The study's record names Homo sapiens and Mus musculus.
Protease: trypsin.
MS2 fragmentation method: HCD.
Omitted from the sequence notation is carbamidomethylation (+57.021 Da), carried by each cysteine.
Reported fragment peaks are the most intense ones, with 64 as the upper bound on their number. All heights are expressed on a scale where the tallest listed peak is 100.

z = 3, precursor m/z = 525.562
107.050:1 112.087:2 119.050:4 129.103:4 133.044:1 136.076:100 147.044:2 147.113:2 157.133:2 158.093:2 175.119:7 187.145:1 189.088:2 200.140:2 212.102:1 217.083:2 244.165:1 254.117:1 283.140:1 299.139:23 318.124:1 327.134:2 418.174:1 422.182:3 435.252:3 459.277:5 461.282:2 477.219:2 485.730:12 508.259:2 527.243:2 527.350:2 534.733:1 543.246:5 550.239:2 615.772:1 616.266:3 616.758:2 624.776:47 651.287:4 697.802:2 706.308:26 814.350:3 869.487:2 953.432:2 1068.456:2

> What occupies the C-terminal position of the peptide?
The residue is arginine (R).

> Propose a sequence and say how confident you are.
YYYDRYTQSCR
Reliability: 0.99

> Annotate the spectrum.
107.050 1 ?
112.087 2 immonium R-NH3
119.050 4 ?
129.103 4 ?
133.044 1 immonium C(cam)
136.076 100 immonium Y
147.044 2 ?
147.113 2 ?
157.133 2 ?
158.093 2 y1-NH3
175.119 7 y1
187.145 1 ?
189.088 2 ?
200.140 2 ?
212.102 1 ?
217.083 2 ?
244.165 1 ?
254.117 1 ?
283.140 1 ?
299.139 23 a2
318.124 1 y2-NH3
327.134 2 b2
418.174 1 ?
422.182 3 y3
435.252 3 ?
459.277 5 ?
461.282 2 ?
477.219 2 y7-NH3 2+
485.730 12 y7 2+
508.259 2 ?
527.243 2 ?
527.350 2 ?
534.733 1 y8-NH3 2+
543.246 5 y8 2+
550.239 2 y4
615.772 1 y9-H2O 2+
616.266 3 y9-NH3 2+
616.758 2 ?
624.776 47 y9 2+
651.287 4 y5
697.802 2 ?
706.308 26 y10 2+
814.350 3 y6
869.487 2 ?
953.432 2 y7-NH3
1068.456 2 y8-NH3